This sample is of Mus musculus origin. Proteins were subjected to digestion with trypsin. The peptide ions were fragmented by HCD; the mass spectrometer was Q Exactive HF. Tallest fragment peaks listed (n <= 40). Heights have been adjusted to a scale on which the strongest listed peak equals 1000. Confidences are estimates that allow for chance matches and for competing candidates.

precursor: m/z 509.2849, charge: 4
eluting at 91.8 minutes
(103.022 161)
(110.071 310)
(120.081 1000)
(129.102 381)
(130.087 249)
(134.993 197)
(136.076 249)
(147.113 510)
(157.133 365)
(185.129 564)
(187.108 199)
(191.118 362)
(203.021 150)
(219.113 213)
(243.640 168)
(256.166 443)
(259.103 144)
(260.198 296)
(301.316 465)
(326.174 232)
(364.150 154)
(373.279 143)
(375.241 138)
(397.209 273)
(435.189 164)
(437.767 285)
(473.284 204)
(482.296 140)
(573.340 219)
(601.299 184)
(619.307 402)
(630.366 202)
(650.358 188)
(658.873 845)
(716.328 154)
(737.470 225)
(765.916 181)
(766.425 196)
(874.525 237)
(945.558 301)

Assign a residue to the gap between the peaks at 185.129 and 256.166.
Gap: 71.037 | Match: alanine (A) | Residue mass: 71.037

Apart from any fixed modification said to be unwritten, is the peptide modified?
No, there is none to report.

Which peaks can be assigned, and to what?
147.113	y_1
260.198	y_2
373.279	y_3
737.470	y_6
874.525	y_7
437.767	y_7++
945.558	y_8
473.284	y_8++
573.340	y_10++
630.366	y_11++
658.873	y_12++
765.916	y_14++
185.129	b_2
256.166	b_3
619.307	b_6
129.102	y_1-H2O
130.087	y_1-NH3
650.358	y_12-NH3++
601.299	b_6-H2O
157.133	a_2
191.118	internal AF-CO
219.113	internal AF
259.103	internal GNS
364.150	internal FTD
435.189	internal AFTD
110.071	immonium H
120.081	immonium F

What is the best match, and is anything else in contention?
1. IAAFTDVGNSLAHVQHLLK, probability 99%